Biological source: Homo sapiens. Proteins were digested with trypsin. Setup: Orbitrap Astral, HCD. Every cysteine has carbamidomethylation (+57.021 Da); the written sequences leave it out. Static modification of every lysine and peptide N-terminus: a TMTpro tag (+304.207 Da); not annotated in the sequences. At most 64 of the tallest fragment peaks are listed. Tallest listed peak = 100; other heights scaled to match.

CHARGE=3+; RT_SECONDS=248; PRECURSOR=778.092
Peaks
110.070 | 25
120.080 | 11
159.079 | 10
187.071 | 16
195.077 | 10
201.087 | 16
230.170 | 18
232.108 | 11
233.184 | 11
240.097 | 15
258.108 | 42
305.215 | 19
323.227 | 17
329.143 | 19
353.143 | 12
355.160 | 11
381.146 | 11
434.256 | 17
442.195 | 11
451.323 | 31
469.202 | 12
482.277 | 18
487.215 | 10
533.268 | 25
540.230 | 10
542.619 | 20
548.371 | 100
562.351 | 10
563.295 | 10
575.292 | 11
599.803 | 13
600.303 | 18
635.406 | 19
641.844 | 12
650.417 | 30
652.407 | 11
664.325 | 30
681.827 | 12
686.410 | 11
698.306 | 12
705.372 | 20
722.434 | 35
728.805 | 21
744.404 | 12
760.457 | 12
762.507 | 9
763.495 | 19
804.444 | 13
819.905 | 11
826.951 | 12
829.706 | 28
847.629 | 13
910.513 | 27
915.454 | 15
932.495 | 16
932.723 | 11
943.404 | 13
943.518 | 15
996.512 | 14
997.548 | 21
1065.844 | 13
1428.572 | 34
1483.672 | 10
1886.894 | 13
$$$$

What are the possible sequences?
1. SSEPVQHEEIEIAQK - firm

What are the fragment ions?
[(110.070, "immonium H"), (305.215, "cleaved tag"), (451.323, "y1"), (562.351, "y2-NH3"), (599.803, "b8^2"), (600.303, "b8^2 M+1"), (650.417, "y3"), (664.325, "b9^2"), (705.372, "b4"), (763.495, "y4"), (804.444, "b5"), (932.495, "b6")]

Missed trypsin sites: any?
None were missed.

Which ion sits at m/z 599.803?
What appears at m/z 599.803 is b8^2, namely the first 8 residues (SSEPVQHE), charge 2+.

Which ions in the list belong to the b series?
b4, b5, b6, b8 and b9.

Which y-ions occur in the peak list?
y1, y3 and y4.